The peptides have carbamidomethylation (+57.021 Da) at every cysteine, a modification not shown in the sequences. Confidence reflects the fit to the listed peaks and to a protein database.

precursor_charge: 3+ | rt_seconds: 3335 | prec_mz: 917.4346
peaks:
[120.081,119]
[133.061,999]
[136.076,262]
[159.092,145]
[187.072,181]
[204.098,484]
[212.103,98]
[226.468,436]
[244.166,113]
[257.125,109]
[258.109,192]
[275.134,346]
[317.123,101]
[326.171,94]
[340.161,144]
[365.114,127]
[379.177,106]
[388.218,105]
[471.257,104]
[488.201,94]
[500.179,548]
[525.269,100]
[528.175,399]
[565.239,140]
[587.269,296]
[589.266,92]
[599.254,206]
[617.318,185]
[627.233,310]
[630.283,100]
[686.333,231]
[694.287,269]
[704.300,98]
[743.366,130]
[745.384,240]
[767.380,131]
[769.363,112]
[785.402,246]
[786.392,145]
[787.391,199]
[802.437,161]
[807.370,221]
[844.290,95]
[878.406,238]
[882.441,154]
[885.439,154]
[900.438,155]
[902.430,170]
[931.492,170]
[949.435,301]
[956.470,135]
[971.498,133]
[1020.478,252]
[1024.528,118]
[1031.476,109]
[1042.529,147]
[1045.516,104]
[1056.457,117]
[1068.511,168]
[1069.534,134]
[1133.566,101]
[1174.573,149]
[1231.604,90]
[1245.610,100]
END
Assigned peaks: 136.076 -> imm. Y, 258.109 -> GEA internal, 379.177 -> y(3), 488.201 -> b(5), 565.239 -> y(5), 587.269 -> b(6), 589.266 -> PAYAAD internal, 630.283 -> y(6)-CH4SO, 686.333 -> b(7), 694.287 -> y(6), 743.366 -> y(7)-CH4SO, 767.380 -> b(8)-H2O, 785.402 -> b(8), 807.370 -> y(7), 878.406 -> y(8), 885.439 -> y(9)-CH4SO, 900.438 -> b(9), 949.435 -> y(9), 1020.478 -> y(10), 1068.511 -> b(11), 1133.566 -> y(11), 1231.604 -> b(12)
Call: ETGEAVVVDPAYAADELAAALEADGM[+15.9949]R 0.98
Theoretical neutral mass: 2749.2753 Da
Precursor error: +2.4 ppm
Cleavages seen: 15 of 26
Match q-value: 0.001
Precursor neutral mass: 2749.282 Da
Order not shown by the fragments: E1-A5, P10-A11, A13-E16, A23-D24, G25-R27

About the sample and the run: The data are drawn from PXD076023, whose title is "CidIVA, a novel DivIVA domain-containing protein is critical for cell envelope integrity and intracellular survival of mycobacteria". Recorded for this sample: organism: Mycobacterium smegmatis; material: cell lysate immunoprecipitate; treatment: anti-FLAG pull-down; time: 12 h growth. Digestion: trypsin. The peptide ions were fragmented by HCD; the mass spectrometer was orbitrap.